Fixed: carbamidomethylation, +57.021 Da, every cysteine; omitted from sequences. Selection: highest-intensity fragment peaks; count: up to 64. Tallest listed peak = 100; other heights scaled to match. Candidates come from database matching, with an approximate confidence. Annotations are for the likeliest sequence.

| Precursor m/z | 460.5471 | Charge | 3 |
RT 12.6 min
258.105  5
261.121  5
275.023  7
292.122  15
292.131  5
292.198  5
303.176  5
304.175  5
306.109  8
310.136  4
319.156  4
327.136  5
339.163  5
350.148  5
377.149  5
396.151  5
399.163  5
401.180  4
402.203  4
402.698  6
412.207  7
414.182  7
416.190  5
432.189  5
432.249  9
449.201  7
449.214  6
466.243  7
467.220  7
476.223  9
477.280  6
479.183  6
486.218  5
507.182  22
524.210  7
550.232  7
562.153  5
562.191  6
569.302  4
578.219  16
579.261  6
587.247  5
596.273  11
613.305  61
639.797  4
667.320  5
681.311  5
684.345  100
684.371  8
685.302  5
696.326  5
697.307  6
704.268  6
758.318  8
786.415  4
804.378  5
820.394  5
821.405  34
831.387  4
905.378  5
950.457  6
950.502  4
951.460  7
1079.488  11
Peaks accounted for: y2+ = 303.176, y3+ = 466.243, y4+ = 613.305, y5+ = 684.345, y6+ = 821.405, y7+ = 950.457, y8+ = 1079.488, y10++ = 639.797, y3-NH3+ = 449.214, y4-NH3+ = 596.273, y5-NH3+ = 667.320, y6-NH3+ = 804.378, y6-NH3++ = 402.698, y7-NH3++ = 467.220, int(YQ) = 292.131, int(EEH) = 396.151, int(QEEH) = 524.210, y7+ 13C = 951.460
Candidates:
  TAQEEHAFYQR (confidence 99%)
Elemental formula: C60H86N18O20
Precursor error: -5.1 ppm
Matched intensity: 50%
Bond coverage: 8 of 10

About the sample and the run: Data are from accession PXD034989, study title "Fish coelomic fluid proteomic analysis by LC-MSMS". The proteins were cleaved with trypsin. The spectra were recorded on timsTOF Pro.